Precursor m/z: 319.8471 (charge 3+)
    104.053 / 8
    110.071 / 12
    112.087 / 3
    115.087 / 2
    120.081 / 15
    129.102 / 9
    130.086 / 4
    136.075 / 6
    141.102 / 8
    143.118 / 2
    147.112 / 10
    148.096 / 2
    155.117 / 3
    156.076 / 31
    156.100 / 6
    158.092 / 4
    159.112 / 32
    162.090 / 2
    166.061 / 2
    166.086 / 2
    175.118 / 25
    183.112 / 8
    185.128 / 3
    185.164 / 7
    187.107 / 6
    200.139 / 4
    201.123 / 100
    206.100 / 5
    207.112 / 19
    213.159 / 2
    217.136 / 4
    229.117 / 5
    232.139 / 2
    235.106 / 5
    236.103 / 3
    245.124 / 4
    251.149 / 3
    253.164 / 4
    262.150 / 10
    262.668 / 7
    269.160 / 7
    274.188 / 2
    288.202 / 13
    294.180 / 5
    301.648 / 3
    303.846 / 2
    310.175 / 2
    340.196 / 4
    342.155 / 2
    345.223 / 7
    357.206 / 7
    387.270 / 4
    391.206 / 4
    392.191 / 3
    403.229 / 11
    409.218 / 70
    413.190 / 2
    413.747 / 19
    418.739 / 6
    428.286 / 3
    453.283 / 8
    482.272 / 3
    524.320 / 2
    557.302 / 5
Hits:
#1 MIRPDLGR | near certain
Modifications: none
Calculated monoisotopic mass: 956.5226 Da
Bond coverage: 6 of 7
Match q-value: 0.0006
Precursor neutral mass: 956.519 Da
Order taken from the database: P4-D5
Assignments: 104.053 [M immonium], 112.087 [R-NH3 immonium], 158.092 [y1-NH3], 175.118 [y1], 217.136 [a2], 232.139 [y2], 345.223 [y3], 357.206 [y6^2], 413.747 [y7^2], 482.272 [IRPD internal], 557.302 [y5]

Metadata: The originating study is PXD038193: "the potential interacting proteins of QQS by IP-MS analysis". Sampled organism(s): Arabidopsis thaliana. Enzyme: trypsin. Acquisition: HCD on LTQ.